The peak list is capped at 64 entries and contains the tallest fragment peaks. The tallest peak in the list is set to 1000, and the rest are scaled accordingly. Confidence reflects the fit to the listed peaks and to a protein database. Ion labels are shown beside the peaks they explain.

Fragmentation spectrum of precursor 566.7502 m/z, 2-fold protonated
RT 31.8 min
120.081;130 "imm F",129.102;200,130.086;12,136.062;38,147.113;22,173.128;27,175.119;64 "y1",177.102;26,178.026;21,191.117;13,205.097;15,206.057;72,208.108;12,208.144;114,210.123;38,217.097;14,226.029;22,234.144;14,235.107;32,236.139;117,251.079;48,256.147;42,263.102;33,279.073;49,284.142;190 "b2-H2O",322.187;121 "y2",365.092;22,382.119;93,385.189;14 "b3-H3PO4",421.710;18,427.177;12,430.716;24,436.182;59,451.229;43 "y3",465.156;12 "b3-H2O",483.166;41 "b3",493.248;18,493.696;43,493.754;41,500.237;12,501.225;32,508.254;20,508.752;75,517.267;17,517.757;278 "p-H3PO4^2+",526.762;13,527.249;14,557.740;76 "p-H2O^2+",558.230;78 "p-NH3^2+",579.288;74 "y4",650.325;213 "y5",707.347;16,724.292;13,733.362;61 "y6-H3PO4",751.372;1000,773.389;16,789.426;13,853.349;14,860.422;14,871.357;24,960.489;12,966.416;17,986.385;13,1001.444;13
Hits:
1. (ac)-MKT(ph)AQEFR 0.95
Modifications: acetylation on the N-terminus and phosphorylation on T3
Monoisotopic mass: 1131.4784 Da
Precursor mass error: +6.6 ppm
Bond coverage: 5 of 7
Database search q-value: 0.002

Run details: The sample comes from Pseudomonas aeruginosa PAO1. Recorded for this sample: strain: PAO1; genotype: overexpression of pfkA-pfkB-pfpC (KKP) from pHERD20T; treatment: L-arabinose induction; medium: LB with ampicillin. Digest: trypsin. Instrument and fragmentation method: Q Exactive HF, HCD.